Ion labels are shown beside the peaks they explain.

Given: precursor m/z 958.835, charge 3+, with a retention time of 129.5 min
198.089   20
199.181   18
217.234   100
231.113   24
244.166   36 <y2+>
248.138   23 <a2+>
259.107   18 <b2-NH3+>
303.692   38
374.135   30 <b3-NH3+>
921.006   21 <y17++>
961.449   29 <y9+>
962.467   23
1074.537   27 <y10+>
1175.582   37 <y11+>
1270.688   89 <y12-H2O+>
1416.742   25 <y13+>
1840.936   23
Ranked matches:
1. QFDQSISDIPDVLKLTLGEPDFATPK (0.60)

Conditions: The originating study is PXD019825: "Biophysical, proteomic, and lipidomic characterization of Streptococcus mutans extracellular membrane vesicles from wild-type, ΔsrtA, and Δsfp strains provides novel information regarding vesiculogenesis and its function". Organism(s): Streptococcus mutans serotype C. Sample conditions: material: cytoplasmic membrane; medium: Terleckyj defined medium; genotype: sfp deletion. Enzyme: trypsin. Data were collected on Q Exactive HF.